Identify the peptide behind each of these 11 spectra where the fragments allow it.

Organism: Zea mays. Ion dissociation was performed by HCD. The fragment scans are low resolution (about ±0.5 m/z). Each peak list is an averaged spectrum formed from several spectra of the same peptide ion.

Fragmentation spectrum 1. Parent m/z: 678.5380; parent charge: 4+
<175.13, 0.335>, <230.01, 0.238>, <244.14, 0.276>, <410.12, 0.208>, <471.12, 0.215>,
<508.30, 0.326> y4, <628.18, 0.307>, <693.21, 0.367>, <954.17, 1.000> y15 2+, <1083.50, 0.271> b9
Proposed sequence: M(ox)DDNAELYDFDDEKDENKVDFK (tentative, 60%)

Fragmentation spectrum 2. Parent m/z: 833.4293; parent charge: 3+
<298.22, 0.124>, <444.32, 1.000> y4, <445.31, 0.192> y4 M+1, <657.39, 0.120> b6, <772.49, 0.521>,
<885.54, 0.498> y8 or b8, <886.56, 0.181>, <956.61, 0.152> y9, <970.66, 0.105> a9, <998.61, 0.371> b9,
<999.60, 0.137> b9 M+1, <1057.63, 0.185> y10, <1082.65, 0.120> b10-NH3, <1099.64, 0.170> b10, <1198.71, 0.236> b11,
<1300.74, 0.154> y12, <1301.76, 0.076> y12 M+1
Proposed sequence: RDGSQLDLLTVNETAQEALPEAK (fairly confident, 90%)

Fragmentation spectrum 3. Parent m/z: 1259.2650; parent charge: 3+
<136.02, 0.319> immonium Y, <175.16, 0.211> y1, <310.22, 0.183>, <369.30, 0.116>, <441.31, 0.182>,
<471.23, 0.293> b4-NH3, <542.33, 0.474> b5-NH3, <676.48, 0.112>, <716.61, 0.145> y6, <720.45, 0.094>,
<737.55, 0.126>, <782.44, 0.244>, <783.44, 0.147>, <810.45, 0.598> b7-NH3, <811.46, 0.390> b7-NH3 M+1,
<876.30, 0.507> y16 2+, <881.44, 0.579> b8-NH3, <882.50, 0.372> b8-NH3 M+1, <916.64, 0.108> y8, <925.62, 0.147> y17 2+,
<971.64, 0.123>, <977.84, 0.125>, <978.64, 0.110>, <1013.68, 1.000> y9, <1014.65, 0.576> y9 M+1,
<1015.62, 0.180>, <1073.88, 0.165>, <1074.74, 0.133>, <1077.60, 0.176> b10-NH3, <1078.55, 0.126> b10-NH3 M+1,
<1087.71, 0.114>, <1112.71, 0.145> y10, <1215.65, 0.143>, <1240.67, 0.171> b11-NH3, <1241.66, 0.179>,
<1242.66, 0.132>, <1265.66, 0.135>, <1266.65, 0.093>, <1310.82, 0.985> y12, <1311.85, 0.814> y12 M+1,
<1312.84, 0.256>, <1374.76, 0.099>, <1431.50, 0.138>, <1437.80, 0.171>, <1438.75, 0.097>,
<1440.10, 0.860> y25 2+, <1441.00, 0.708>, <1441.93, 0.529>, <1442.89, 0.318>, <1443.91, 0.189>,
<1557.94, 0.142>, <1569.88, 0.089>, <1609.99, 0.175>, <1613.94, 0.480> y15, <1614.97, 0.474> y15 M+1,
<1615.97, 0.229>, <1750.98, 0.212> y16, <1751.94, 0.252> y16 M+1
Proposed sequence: QVMEAMHAPVYFETYEVHGDMPTVPAEVIESIR (fairly confident, 90%)

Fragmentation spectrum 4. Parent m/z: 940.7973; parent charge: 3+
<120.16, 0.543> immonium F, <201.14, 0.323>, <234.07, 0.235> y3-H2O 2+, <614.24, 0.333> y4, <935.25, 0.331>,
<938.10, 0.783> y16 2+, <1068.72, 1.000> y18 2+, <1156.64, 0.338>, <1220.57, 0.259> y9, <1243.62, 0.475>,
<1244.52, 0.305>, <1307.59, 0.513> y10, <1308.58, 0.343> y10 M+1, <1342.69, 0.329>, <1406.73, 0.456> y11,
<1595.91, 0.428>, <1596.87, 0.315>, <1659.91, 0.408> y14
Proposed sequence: NLTGIWNFTNPGVVSHNEILEM(ox)YR (fairly confident, 90%)

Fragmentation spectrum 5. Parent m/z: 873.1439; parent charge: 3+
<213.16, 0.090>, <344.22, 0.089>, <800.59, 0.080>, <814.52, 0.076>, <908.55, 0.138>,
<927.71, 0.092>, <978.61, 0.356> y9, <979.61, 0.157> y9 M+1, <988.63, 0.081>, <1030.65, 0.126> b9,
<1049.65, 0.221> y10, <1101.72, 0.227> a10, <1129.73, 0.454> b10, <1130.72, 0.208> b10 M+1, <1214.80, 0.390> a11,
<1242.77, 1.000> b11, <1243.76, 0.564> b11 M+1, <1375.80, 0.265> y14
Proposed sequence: LAMQVSRPFVLPGATAATGFDVLQK (tentative, 60%)

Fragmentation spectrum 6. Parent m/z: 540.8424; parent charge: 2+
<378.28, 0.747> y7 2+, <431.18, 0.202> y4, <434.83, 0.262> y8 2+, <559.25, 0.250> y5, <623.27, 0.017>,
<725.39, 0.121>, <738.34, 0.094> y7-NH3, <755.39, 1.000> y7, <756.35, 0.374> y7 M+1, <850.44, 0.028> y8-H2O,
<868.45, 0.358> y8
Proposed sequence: LVLPVQINGK (fairly confident, 90%)

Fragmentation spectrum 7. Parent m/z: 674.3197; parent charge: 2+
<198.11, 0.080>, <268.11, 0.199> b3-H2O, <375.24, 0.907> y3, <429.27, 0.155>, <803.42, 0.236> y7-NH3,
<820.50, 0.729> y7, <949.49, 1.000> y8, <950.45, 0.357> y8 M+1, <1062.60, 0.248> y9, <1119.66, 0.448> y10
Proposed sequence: NNGLEMQSVNNK (fairly confident, 90%)

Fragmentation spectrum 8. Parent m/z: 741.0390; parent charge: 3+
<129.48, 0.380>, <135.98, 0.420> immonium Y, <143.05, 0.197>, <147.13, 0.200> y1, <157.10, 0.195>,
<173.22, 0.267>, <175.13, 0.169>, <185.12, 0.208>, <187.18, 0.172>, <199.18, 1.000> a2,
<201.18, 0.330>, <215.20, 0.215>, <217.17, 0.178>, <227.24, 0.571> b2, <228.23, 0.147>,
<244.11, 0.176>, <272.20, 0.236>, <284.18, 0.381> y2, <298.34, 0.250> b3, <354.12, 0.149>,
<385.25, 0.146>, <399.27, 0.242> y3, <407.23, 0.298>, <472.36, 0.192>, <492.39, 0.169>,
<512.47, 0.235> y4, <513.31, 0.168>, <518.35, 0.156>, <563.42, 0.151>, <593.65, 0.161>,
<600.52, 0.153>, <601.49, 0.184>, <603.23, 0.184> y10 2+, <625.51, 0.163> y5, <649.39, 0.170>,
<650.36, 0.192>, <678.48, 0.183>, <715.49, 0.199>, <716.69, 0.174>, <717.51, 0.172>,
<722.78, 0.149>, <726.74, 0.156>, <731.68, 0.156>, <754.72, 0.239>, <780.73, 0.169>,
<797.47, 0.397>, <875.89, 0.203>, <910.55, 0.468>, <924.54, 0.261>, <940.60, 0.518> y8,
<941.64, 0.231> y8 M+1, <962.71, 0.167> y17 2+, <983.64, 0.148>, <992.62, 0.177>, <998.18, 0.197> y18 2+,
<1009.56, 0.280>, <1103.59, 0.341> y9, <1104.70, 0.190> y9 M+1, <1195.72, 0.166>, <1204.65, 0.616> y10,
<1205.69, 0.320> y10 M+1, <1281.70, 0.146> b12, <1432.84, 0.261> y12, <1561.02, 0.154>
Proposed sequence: LLAAEYGADITYGEEIIDHK (confident, 99%)

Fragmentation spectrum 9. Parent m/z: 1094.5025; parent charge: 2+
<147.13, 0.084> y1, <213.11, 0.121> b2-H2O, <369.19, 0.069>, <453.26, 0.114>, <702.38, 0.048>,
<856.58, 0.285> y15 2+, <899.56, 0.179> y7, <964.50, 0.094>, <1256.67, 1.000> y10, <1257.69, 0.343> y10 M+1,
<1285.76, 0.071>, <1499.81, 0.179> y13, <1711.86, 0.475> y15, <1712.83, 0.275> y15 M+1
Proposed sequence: MVFVPDGADPMELDVYDFK (fairly confident, 90%)

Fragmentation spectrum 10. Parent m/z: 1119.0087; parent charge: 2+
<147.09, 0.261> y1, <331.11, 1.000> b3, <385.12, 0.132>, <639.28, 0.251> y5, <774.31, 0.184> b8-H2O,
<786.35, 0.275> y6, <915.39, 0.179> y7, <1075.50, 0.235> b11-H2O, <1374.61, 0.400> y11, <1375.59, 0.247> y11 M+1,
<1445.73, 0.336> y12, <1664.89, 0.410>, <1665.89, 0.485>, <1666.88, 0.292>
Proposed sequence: LC(cam)GMTGTAATETQEFESIYK (fairly confident, 90%)

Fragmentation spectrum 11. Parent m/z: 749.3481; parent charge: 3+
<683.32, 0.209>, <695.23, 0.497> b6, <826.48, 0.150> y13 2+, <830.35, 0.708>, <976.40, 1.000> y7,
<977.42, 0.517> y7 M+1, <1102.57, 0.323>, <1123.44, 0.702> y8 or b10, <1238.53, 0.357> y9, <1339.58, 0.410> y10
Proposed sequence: M(ox)PGYETVLTDFFWEMVHK (fairly confident, 90%)